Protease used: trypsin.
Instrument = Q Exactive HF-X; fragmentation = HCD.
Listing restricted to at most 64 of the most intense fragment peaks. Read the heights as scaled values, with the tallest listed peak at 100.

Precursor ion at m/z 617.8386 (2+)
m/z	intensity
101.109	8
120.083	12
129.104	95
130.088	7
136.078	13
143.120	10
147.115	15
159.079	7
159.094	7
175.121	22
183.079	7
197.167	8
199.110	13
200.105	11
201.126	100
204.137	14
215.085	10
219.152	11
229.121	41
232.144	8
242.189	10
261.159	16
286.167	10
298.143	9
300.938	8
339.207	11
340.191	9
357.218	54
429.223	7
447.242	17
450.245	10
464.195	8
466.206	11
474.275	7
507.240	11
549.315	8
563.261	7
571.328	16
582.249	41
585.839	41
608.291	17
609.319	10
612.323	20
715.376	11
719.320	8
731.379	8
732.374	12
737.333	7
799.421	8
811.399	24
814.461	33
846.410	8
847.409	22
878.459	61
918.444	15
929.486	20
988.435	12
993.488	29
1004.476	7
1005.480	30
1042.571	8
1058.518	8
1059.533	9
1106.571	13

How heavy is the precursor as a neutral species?
M = (m/z − 1.00728) × 2 = 1233.663 Da.

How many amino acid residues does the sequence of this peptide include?
Number of residues: 11.

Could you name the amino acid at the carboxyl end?
Residue: lysine (K).

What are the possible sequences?
KLDPTMVGM(+15.99)VK
Probability correct: 0.99

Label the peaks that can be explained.
y1 at 147.115, y4 at 450.245, y5 at 549.315, y8 at 878.459, y9 at 993.488, y10 at 1106.571, b2 at 242.189, b3 at 357.218, y1-H2O at 129.104, y1-NH3 at 130.088, y8-CH4SO at 814.461, y9-CH4SO at 929.486, y10-CH4SO at 1042.571, b3-H2O at 339.207, b3-NH3 at 340.191, a1 at 101.109, parent-CH4SO 2+ at 585.839, internal PTMV at 429.223
Likely co-fragmented peptide: DLSADQEDAIR, charge 2, m/z 616.80; its peaks: y1 at 175.121, b2 at 229.121, y4 at 474.275, y6 at 731.379, y7 at 846.410, y9 at 1004.476